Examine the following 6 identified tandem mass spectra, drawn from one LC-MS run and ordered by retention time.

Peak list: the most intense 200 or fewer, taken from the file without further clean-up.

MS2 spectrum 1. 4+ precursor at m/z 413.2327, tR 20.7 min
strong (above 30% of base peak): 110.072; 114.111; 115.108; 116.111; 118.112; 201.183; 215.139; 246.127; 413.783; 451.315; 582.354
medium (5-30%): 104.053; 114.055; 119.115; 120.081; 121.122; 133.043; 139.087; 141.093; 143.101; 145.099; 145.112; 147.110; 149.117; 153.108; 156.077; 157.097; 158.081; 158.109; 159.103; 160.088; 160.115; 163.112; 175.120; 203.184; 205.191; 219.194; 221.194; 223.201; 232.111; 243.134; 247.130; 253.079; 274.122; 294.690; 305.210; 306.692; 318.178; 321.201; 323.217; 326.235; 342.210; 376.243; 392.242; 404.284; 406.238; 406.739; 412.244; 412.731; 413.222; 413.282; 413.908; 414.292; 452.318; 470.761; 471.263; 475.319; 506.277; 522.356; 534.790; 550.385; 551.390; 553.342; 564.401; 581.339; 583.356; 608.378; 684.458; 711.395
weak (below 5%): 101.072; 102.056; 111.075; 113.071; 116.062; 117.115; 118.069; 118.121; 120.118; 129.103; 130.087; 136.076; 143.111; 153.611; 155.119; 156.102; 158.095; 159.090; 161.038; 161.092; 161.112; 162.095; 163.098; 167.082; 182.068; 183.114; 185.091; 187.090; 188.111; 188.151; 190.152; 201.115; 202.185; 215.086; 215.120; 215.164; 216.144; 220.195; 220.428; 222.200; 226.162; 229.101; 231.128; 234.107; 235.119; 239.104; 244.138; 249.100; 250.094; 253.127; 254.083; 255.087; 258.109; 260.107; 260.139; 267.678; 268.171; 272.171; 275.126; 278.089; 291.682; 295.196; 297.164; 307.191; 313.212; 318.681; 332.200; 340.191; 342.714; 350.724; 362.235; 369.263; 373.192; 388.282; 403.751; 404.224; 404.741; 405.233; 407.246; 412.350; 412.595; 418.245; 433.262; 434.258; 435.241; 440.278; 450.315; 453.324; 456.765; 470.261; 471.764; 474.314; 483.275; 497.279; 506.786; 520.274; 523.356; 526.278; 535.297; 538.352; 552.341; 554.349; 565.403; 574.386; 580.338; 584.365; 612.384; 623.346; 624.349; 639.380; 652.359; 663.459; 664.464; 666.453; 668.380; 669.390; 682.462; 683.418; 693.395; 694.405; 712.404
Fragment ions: 451.315: y1 +K(itraq8) | 226.162: y1++ | 582.354: y2 +M | 291.682: y2++ | 639.380: y3 +G | 404.284: b1 +(itraq8)-V | 475.319: b2 +A | 612.384: b3 +H | 306.692: b3++ | 683.418: b4 +A | 342.210: b4++ | 406.238: b5++ +Q | 470.761: b6++ +E | 506.277: b7++ +A | 534.790: b8++ +G | 693.395: y4-NH3 | 497.279: b7-H2O++ | 526.278: b8-NH3++ | 258.109: int. EAG | 260.107: int. AGM | 101.072: Q immonium | 102.056: E immonium | 104.053: M immonium | 110.072: H immonium | 305.210: intact tag | 114.111: reporter | 115.108: reporter | 116.111: reporter | 117.115: reporter | 118.112: reporter | 118.121: reporter | 119.115: reporter | 120.118: reporter | 121.122: reporter | 111.075: H immonium M+1 | 307.191: b3++ M+1 | 342.714: b4++ M+1 | 406.739: b5++ M+1 | 452.318: y1 M+1 | 453.324: y1 M+2 | 471.263: b6++ M+1 | 471.764: b6++ M+2 | 535.297: b8++ M+1 | 583.356: y2 M+1 | 584.365: y2 M+2
Candidate peptides:
1. (itraq8)-VAHAQEAGMK(itraq8) (90%)
Precursor error: -9.9 ppm; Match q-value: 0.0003

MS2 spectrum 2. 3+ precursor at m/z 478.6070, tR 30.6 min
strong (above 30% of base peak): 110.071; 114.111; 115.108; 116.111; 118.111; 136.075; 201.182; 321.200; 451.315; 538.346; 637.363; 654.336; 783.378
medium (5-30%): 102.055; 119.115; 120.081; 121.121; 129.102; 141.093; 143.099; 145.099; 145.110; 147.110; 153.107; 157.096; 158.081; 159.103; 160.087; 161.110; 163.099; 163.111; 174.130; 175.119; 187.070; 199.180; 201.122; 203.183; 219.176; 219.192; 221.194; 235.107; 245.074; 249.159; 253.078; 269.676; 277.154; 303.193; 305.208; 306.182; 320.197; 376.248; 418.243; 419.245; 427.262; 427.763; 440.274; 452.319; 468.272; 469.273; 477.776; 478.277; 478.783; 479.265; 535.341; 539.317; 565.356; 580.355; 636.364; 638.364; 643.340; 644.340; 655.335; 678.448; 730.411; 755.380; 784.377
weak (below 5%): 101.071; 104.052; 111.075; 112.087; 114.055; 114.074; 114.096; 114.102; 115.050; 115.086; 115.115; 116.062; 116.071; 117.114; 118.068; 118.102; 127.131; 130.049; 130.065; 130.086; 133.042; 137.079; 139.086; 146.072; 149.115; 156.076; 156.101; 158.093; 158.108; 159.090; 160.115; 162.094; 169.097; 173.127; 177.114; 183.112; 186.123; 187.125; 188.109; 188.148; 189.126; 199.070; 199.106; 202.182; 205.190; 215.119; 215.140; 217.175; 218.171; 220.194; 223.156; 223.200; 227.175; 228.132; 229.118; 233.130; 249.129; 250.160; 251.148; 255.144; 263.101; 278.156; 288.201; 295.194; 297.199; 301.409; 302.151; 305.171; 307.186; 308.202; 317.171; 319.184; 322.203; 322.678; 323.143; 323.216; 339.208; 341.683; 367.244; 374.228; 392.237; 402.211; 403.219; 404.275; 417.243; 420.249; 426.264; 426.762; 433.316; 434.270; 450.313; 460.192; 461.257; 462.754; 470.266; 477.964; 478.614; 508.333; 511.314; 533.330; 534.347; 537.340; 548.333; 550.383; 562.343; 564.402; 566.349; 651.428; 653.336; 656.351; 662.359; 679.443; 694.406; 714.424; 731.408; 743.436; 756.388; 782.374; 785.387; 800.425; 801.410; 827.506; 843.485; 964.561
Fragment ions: 451.315: y1 +K(itraq8) | 538.346: y2 +S | 269.676: y2++ | 651.428: y3 +L | 468.272: b1 +(itraq8)-Y | 654.336: b3 +AD | 783.378: b4 +E | 440.274: a1 | 511.314: a2 | 755.380: a4 | 102.055: E immonium | 136.075: Y immonium | 305.208: intact tag | 114.102: reporter | 114.111: reporter | 115.108: reporter | 115.115: reporter | 116.111: reporter | 117.114: reporter | 118.102: reporter | 118.111: reporter | 119.115: reporter | 121.121: reporter | 137.079: Y immonium M+1 | 452.319: y1 M+1 | 469.273: b1 M+1 | 655.335: b3 M+1 | 756.388: a4 M+1 | 784.377: b4 M+1 | 785.387: b4 M+2
Candidate peptides:
1. (itraq8)-YADELSK(itraq8) (95%)
Precursor error: -2.2 ppm; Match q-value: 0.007

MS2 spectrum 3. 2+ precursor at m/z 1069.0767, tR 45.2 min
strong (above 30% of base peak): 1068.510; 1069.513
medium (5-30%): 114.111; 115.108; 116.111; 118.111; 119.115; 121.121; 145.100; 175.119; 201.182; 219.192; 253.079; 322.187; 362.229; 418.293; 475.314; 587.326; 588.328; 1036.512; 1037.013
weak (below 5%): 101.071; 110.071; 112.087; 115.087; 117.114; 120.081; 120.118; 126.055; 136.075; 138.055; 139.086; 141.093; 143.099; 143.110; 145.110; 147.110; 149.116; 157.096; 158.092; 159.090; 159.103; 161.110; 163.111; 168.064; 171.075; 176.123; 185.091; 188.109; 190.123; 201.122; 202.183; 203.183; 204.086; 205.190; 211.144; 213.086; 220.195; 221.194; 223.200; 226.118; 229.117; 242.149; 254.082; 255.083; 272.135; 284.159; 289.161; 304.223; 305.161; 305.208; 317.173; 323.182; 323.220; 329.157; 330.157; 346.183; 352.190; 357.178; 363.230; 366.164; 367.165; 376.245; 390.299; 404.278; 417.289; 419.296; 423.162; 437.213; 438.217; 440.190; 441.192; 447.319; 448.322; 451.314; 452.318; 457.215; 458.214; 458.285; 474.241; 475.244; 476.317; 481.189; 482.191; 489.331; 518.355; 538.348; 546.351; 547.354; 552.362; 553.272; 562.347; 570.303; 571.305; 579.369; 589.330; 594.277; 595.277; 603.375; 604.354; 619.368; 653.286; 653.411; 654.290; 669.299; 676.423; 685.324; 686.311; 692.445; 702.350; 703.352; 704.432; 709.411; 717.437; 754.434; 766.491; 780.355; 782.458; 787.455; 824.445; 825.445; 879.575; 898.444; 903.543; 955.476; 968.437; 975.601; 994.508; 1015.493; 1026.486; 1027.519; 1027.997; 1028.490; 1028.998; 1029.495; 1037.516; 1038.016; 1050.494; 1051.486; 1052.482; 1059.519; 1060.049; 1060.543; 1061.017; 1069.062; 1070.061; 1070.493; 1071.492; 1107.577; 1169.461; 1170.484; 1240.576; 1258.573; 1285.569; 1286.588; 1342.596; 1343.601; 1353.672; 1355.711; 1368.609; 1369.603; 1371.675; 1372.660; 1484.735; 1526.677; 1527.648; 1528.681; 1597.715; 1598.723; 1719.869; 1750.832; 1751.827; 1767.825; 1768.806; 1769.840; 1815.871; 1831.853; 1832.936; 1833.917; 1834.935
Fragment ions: 451.314: y1 +K(itraq8) | 552.362: y2 +T | 653.411: y3 +T | 766.491: y4 +I | 879.575: y5 +L | 1719.869: y13 | 418.293: b1 +(itraq8)-I | 489.331: b2 +A | 546.351: b3 +G | 709.411: b4 +Y | 824.445: b5 +D | 955.476: b6 +M | 1258.573: b9 +DST | 1371.675: b10 +L | 1484.735: b11 +I | 1240.576: b9-H2O | 390.299: a1 | 518.355: a3 | 136.075: Y immonium | 305.208: intact tag | 114.111: reporter | 115.108: reporter | 116.111: reporter | 117.114: reporter | 118.111: reporter | 119.115: reporter | 120.118: reporter | 121.121: reporter | 419.296: b1 M+1 | 452.318: y1 M+1 | 547.354: b3 M+1 | 825.445: b5 M+1
Candidate peptides:
1. (itraq8)-IAGYDMDSTLITTK(itraq8) (90%)
Precursor error: -9.8 ppm; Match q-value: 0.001

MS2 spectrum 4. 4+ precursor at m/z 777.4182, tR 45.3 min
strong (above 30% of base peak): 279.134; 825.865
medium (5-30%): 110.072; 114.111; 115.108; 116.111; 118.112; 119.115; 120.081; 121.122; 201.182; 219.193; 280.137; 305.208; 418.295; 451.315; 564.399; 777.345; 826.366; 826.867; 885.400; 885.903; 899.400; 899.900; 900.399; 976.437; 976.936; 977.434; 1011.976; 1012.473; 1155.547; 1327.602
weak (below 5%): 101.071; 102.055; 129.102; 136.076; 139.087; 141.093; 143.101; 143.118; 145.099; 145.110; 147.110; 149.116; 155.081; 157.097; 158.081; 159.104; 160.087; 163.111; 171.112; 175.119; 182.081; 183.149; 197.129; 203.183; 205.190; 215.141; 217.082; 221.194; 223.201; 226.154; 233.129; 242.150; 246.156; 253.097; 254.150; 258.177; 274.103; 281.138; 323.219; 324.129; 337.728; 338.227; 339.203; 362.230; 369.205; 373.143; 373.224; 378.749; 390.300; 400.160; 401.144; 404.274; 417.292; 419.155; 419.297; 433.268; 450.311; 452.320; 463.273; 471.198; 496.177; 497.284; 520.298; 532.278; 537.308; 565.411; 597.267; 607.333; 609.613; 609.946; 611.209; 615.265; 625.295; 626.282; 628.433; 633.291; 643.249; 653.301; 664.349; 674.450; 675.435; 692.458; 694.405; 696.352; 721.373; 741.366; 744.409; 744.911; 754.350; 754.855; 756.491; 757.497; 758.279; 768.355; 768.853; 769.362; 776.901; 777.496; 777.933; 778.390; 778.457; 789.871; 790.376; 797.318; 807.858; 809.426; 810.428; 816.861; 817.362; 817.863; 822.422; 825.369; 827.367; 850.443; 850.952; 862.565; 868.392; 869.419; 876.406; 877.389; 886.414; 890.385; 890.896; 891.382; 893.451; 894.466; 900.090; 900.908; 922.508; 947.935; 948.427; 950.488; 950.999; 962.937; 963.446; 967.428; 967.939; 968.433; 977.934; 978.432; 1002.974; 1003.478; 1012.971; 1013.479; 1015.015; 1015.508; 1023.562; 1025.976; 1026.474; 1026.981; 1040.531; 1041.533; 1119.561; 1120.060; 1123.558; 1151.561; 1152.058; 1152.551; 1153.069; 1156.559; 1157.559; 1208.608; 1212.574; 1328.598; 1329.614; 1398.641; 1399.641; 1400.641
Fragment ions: 451.315: y1 +K(itraq8) | 564.399: y2 +I | 692.458: y3 +Q | 862.565: y5 +GL | 418.295: b1 +(itraq8)-L | 628.433: b3 +PL | 756.491: b4 +Q | 744.409: b10++ | 850.443: b12++ +PD | 950.488: b14++ +AE | 1015.015: b15++ +E | 1151.561: b18++ +SEG | 674.450: y3-H2O | 675.435: y3-NH3 | 390.300: a1 | 101.071: Q immonium | 102.055: E immonium | 114.111: reporter | 115.108: reporter | 116.111: reporter | 118.112: reporter | 119.115: reporter | 121.122: reporter | 419.297: b1 M+1 | 452.320: y1 M+1 | 744.911: b10++ M+1 | 757.497: b4 M+1 | 850.952: b12++ M+1 | 1015.508: b15++ M+1 | 1152.058: b18++ M+1 | 1152.551: b18++ M+2
Candidate peptides:
1. (itraq8)-LPLQIEDAM(ox)RPDAEESEGLQIK(itraq8) (90%)
Precursor error: -1.3 ppm; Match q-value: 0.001

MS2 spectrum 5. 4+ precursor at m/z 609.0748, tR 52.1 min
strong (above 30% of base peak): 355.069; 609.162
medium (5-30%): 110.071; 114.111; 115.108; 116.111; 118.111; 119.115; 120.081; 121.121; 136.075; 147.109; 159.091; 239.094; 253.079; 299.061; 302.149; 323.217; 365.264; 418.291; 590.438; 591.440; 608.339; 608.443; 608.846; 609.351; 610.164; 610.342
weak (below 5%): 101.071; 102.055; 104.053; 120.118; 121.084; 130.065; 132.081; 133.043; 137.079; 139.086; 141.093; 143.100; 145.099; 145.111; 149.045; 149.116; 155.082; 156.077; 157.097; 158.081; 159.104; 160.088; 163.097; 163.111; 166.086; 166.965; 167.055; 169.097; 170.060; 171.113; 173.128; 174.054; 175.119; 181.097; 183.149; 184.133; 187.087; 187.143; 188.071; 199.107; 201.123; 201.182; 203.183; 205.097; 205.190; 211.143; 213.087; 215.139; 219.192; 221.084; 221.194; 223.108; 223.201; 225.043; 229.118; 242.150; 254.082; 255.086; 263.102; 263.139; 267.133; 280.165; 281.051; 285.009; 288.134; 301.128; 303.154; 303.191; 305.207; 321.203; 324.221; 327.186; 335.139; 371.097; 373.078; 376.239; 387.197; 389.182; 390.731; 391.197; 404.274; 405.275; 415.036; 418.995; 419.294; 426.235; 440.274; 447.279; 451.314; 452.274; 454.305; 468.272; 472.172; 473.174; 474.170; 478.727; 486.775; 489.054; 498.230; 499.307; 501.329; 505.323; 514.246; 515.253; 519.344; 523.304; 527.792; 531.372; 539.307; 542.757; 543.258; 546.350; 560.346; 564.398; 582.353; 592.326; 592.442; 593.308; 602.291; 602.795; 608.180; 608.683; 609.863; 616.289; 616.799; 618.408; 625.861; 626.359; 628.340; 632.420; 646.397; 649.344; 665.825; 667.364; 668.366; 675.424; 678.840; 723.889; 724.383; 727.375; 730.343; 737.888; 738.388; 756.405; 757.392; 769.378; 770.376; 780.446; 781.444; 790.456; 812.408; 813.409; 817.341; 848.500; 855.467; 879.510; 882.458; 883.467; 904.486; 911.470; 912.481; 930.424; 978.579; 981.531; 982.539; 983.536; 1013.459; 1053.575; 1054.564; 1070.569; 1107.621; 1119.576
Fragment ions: 175.119: y1 +R | 387.197: y3 +PD | 515.253: y4 +Q | 628.340: y5 +I | 756.405: y6 +Q | 855.467: y7 +V | 1053.575: y9 +PT | 418.291: b1 +(itraq8)-I | 519.344: b2 +T | 632.420: b3 +I | 848.500: b5 +SE | 498.230: y4-NH3 | 501.329: b2-H2O | 101.071: Q immonium | 102.055: E immonium | 104.053: M immonium | 159.091: W immonium | 114.111: reporter | 115.108: reporter | 116.111: reporter | 118.111: reporter | 119.115: reporter | 120.118: reporter | 121.121: reporter | 419.294: b1 M+1
Candidate peptides:
1. (itraq8)-ITISETWNMPTVQIQPDR (90%)
Precursor error: +1.0 ppm; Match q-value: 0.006

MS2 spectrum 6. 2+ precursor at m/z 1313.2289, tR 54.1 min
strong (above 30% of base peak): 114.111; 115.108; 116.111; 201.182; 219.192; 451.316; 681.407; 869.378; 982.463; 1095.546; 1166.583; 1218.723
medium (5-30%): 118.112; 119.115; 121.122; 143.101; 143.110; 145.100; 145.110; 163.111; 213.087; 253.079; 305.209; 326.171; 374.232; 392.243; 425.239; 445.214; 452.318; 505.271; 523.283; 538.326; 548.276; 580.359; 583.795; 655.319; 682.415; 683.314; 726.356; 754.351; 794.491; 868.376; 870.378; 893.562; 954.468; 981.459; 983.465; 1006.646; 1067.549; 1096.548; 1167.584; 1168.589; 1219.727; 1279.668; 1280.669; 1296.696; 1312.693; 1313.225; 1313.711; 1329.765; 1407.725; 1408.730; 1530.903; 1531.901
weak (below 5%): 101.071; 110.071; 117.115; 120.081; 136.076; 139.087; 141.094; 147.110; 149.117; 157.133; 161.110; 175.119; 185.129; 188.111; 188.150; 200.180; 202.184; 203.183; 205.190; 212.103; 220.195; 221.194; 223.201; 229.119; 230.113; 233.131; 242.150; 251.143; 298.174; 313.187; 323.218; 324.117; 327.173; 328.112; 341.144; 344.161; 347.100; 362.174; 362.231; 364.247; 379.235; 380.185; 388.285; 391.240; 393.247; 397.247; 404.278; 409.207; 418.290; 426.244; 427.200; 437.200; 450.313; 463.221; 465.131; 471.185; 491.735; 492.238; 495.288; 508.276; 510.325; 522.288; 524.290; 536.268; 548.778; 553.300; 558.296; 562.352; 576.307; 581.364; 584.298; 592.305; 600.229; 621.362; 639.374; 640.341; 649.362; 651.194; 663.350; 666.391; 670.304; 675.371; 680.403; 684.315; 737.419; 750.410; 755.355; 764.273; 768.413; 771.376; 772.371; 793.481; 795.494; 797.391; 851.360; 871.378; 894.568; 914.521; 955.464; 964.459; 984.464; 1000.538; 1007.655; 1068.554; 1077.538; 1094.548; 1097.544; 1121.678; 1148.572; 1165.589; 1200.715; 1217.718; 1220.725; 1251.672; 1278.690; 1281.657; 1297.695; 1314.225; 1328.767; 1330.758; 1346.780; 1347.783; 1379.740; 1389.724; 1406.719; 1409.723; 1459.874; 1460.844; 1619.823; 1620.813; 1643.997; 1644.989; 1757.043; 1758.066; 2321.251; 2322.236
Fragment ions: 451.316: y1 +K(itraq8) | 580.359: y2 +E | 681.407: y3 +T | 794.491: y4 +I | 893.562: y5 +V | 1006.646: y6 +L | 1121.678: y7 +D | 1218.723: y8 +P | 1346.780: y9 +Q | 1459.874: y10 +L | 1530.903: y11 +A | 1643.997: y12 +I | 392.243: b1 +(itraq8)-S | 523.283: b2 +M | 683.314: b3 +C(cam) | 754.351: b4 +A | 869.378: b5 +D | 982.463: b6 +L | 1095.546: b7 +I | 1166.583: b8 +A | 1279.668: b9 +L | 1407.725: b10 +Q | 562.352: y2-H2O | 1200.715: y8-H2O | 1328.767: y9-H2O | 1329.765: y9-NH3 | 505.271: b2-H2O | 851.360: b5-H2O | 964.459: b6-H2O | 1077.538: b7-H2O | 1148.572: b8-H2O | 1389.724: b10-H2O | 364.247: a1 | 495.288: a2 | 655.319: a3 | 726.356: a4 | 954.468: a6 | 1067.549: a7 | 1251.672: a9 | 1313.225: parent++ | 157.133: int. IA-CO | 185.129: int. IA | 213.087: int. PD | 229.119: int. DL | 242.150: int. LQ | 313.187: int. ALQ | 326.171: int. PDL | 341.144: int. QPD | 347.100: int. C(cam)AD | 425.239: int. PDLV | 538.326: int. PDLVI | 639.374: int. PDLVIT | 101.071: Q immonium | 305.209: intact tag | 114.111: reporter | 115.108: reporter | 116.111: reporter | 117.115: reporter | 118.112: reporter | 119.115: reporter | 121.122: reporter | 327.173: int. PDL M+1 | 393.247: b1 M+1 | 426.244: int. PDLV M+1 | 452.318: y1 M+1 | 524.290: b2 M+1 | 581.364: y2 M+1 | 682.415: y3 M+1 | 684.315: b3 M+1 | 755.355: b4 M+1 | 795.494: y4 M+1 | 870.378: b5 M+1 | 871.378: b5 M+2 | 894.568: y5 M+1 | 955.464: a6 M+1 | 983.465: b6 M+1 | 984.464: b6 M+2 | 1007.655: y6 M+1 | 1068.554: a7 M+1 | 1096.548: b7 M+1 | 1097.544: b7 M+2 | 1167.584: b8 M+1 | 1168.589: b8 M+2 | 1219.727: y8 M+1 | 1220.725: y8 M+2 | 1280.669: b9 M+1 | 1330.758: y9-NH3 M+1 | 1347.783: y9 M+1 | 1408.730: b10 M+1 | 1409.723: b10 M+2 | 1531.901: y11 M+1 | 1644.989: y12 M+1
Candidate peptides:
1. (itraq8)-SMC(cam)ADLIALQPDLVITEK(itraq8) (99%)
Precursor error: +2.0 ppm; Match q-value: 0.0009

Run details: Sample origin: Penaeus vannamei. Proteolytic enzyme: trypsin. The peptides were measured on Q Exactive HF.